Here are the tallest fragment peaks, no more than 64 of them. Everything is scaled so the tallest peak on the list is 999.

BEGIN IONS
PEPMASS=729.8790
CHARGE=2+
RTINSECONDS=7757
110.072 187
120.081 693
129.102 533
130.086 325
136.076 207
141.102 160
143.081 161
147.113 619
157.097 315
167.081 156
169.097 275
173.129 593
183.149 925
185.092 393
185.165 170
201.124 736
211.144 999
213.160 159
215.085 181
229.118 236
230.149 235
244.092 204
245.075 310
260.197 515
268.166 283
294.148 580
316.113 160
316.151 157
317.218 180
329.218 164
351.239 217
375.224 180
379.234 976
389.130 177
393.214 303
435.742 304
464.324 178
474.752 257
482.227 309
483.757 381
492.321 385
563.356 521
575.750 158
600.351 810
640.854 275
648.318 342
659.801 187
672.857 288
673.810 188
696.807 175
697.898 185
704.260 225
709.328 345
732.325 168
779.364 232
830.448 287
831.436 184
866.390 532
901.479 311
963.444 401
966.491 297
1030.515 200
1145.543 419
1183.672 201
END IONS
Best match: ISLDEATEPWGIK
ID confidence: 99%
Modified residues: none | Formula: C66H103N15O22 | Monoisotopic mass: 1457.7402 Da | Explained intensity: 27% | Backbone bonds with an ion: 9 of 12 | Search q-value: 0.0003 | From protein: Stomatin-1 (sto-1, Q19200) | Observed mass: 1457.743 Da | Order taken from the database: I1-S2, T7-E8, P9-W10
What each peak is: 129.10: y1-H2O; 130.09: y1-NH3; 147.11: y1; 173.13: a2; 201.12: b2; 260.20: y2; 316.11: int(DEA); 316.15: int(SLD); 317.22: y3; 600.35: y5; 830.45: y7; 901.48: y8; 1030.52: y9; 1145.54: y10

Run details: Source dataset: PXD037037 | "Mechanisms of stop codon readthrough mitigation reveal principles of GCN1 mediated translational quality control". The study's record names Caenorhabditis elegans and Homo sapiens. Digestion protease: trypsin. Fragmentation by HCD; spectra measured on Q Exactive HF.